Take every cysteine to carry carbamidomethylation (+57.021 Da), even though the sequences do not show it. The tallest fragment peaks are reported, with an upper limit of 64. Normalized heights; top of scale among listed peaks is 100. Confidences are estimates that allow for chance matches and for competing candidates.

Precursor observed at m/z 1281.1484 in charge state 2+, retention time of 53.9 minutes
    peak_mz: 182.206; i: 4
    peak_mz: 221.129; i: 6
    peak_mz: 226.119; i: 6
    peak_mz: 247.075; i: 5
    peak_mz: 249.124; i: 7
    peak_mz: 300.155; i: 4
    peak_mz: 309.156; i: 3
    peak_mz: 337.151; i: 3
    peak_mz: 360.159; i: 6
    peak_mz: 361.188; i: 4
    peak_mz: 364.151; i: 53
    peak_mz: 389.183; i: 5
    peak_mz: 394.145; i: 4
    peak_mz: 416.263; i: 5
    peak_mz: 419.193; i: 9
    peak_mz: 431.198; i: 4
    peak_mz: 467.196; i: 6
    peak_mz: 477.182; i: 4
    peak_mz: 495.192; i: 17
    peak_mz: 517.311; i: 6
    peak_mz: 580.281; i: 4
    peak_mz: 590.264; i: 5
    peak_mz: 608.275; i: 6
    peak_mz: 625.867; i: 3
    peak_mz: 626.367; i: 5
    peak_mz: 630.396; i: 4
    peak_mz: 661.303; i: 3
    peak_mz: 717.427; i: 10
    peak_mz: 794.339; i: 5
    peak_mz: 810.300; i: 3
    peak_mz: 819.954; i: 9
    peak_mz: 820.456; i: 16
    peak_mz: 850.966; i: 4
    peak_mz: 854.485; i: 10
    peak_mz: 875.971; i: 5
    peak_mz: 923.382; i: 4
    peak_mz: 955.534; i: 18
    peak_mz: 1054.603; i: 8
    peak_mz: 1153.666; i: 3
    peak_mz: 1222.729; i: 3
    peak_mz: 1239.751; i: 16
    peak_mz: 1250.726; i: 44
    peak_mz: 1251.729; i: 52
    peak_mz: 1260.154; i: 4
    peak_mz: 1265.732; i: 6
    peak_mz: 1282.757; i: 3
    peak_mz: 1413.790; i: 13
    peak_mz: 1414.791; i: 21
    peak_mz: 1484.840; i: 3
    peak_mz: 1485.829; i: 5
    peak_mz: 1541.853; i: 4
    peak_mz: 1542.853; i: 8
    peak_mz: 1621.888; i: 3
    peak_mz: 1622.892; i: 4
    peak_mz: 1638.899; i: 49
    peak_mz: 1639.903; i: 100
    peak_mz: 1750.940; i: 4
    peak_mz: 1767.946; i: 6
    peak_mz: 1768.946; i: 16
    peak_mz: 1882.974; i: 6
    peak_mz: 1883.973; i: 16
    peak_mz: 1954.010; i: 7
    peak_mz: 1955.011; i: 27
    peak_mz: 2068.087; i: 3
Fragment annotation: 364.15 -> b3; 1251.73 -> y12 M+1; 1638.90 -> y16; 1250.73 -> y12; 1414.79 -> y13 M+1; 955.53 -> y9; 495.19 -> b4; 820.46 -> y16++ M+1; 1413.79 -> y13; 854.49 -> y8; 717.43 -> y7; 819.95 -> y16++; 1054.60 -> y10; 249.12 -> b2; 1954.01 -> y19; 517.31 -> y5; 221.13 -> a2; 608.28 -> b5; 467.20 -> a4; 1767.95 -> y17; 226.12 -> PGA internal; 1882.97 -> y18; 360.16 -> DMI internal; 389.18 -> PGAY internal; 247.08 -> DM internal; 590.26 -> b5-H2O; 794.34 -> b7; 416.26 -> y4; 1622.89 -> y16-NH3 M+1; 1541.85 -> y15; 431.20 -> DMIA internal; 580.28 -> a5; 630.40 -> y6; 300.16 -> IAD internal; 923.38 -> b8; 477.18 -> b4-H2O; 394.15 -> FDM internal; 661.30 -> b6-H2O; 625.87 -> y12++; 1621.89 -> y16-NH3; 1153.67 -> y11
Possible identities:
  TFDMIADEPGAYPVVTHSLTGALR	99%
Elemental formula: C114H177N29O36S
Precursor mass error: +7.4 ppm
Explained intensity: 64%
Protein's organism: Candidatus Nitrospira
Precursor neutral mass: 2560.282 Da
Order not shown by the fragments: T1-F2, G10-A11, G21-R24

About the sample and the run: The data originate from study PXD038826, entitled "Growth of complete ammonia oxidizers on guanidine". Sample origin: Candidatus Nitrospira inopinata. enzyme=trypsin. Which instrument and fragmentation? Q Exactive HF and HCD.